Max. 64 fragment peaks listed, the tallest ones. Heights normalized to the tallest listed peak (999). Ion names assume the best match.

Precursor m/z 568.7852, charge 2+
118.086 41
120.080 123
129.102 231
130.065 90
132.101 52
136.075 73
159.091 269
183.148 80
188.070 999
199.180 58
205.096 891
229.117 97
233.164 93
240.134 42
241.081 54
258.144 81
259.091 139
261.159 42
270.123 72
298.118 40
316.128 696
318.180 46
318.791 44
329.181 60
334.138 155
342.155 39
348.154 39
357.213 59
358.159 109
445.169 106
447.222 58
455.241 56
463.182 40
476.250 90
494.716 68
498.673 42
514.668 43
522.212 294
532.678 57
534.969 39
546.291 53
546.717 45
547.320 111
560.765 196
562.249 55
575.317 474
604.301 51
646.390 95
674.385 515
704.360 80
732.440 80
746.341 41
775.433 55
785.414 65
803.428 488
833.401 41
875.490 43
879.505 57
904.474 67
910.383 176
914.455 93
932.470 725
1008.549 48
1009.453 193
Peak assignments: 205.096: y1, 334.138: y2, 463.182: y3, 562.249: y4, 258.144: b2, 329.181: b3, 476.250: b4, 575.317: b5, 674.385: b6, 803.428: b7, 932.470: b8, 316.128: y2-H2O, 445.169: y3-H2O, 240.134: b2-H2O, 785.414: b7-H2O, 914.455: b8-H2O, 547.320: a5, 646.390: a6, 775.433: a7, 904.474: a8, 229.117: internal VE, 241.081: internal EE-H2O, 259.091: internal EE, 318.180: internal AFV, 348.154: internal EAF, 358.159: internal VEE, 447.222: internal EAFV, 120.080: Imm-F, 159.091: Imm-W
Possible sequences:
* KEAFVVEEW (0.99)
PTMs: none; Calculated mass: 1135.5550 Da; Explained intensity: 61%; Bond coverage: 7 of 8; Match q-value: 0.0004; Taxon: Homo sapiens; Measured neutral mass: 1135.556 Da

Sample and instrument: The sample analysed here came from Homo sapiens. Sample details: material: tumor tissue; clinical group: clear cell renal cell carcinoma; extract: HLA class I peptides (W6/32 immunoprecipitation). Data were acquired on peptides that had not been treated with a protease. Recorded with HCD fragmentation (instrument: LTQ Orbitrap).